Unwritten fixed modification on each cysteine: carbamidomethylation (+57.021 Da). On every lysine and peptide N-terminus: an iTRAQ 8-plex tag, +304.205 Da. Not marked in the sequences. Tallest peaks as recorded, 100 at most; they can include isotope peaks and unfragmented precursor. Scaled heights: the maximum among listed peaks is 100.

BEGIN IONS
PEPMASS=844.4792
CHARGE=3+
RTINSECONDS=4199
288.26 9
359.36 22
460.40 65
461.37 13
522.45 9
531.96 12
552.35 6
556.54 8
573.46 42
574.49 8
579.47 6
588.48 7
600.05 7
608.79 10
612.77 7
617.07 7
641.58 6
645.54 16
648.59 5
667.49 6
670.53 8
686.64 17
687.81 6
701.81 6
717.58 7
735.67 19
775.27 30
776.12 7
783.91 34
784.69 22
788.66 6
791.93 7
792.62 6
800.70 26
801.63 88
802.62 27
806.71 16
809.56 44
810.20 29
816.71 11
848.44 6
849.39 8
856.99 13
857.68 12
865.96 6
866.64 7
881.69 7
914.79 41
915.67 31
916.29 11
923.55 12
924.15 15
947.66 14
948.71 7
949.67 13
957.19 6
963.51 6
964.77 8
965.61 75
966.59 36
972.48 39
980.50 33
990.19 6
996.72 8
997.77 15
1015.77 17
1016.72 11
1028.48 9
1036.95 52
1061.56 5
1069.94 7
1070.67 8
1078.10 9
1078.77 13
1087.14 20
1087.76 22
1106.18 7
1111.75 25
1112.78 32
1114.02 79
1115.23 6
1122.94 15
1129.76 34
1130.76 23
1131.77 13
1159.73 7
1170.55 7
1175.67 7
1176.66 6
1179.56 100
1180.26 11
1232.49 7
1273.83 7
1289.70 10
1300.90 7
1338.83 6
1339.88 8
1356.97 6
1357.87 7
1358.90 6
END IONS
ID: TLESVDP[Oxidation]LGGLNTIDILTAIR
Assignment confidence: 65%
Other possibilities: none of these 35%
Fragment matches:
- 288.26: y_2
- 359.36: y_3
- 460.40: y_4
- 461.37: y_4 M+1
- 556.54: y_10-H2O++ or y_5-NH3
- 573.46: y_5
- 574.49: y_5 M+1
- 645.54: b_10++
- 648.59: b_3
- 686.64: y_6
- 687.81: y_6 M+1
- 717.58: b_4-H2O
- 735.67: y_14++
- 800.70: b_13-H2O++
- 801.63: y_7
- 802.62: y_7 M+1
- 809.56: b_13++
- 914.79: y_8 or b_15-H2O++
- 923.55: b_15++
- 949.67: b_6
- 980.50: b_16++
- 1015.77: y_9
- 1016.72: y_9 M+1
- 1036.95: b_17++
- 1087.14: b_18++
- 1111.75: y_10-H2O
- 1122.94: b_19++
- 1129.76: y_10
- 1130.76: y_10 M+1
- 1175.67: b_8
- 1176.66: b_8 M+1
- 1179.56: b_20++
- 1289.70: b_10
- 1338.83: y_13-H2O
- 1339.88: y_13-NH3
- 1356.97: y_13

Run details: This one is from Rattus rattus. Conditions of this sample: material: INS-1E insulinoma cells; strain: INS-1E. Enzyme: trypsin. Fragmentation: CID; instrument: LTQ Orbitrap Velos. Fragment masses are of low resolution, good to about 0.5 m/z.